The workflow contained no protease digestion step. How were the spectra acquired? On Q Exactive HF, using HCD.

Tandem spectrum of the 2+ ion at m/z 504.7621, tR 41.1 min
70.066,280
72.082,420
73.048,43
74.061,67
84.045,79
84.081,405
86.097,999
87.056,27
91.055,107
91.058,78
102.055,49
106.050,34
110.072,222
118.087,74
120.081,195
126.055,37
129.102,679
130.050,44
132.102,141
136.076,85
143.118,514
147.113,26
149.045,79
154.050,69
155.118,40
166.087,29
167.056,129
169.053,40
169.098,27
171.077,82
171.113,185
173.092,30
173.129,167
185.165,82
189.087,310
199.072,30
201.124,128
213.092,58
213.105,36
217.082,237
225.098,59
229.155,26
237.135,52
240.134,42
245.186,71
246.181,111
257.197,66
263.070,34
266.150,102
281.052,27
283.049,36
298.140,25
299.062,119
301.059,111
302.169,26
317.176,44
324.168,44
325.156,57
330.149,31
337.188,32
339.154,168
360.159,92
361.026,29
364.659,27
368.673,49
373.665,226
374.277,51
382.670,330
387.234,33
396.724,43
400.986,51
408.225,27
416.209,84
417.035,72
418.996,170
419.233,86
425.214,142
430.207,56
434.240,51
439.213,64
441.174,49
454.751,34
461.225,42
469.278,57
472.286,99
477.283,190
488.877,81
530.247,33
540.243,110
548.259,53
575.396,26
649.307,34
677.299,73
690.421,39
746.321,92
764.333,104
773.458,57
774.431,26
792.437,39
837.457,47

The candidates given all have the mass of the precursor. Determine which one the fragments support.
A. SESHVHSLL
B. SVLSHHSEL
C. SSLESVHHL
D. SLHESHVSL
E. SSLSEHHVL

A, namely SESHVHSLL. Compare the matched b and y ions: 13 for A, 2 for B, 2 for C, 3 for D and 2 for E.

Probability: 99%
Annotated peaks:
- 72.082: V immonium
- 84.045: E-H2O immonium
- 86.097: L/I immonium
- 102.055: E immonium
- 110.072: H immonium
- 132.102: y1
- 189.087: a2
- 199.072: b2-H2O
- 217.082: b2
- 245.186: y2
- 324.168: internal SHV
- 330.149: b6-H2O++
- 339.154: b6++
- 373.665: b7-H2O++
- 382.670: b7++
- 396.724: y7++
- 430.207: b8-H2O++
- 439.213: b8++
- 441.174: b4
- 461.225: internal SHVH
- 469.278: y4
- 540.243: b5
- 649.307: a6
- 677.299: b6
- 746.321: b7-H2O
- 764.333: b7
- 774.431: y7-H2O
- 792.437: y7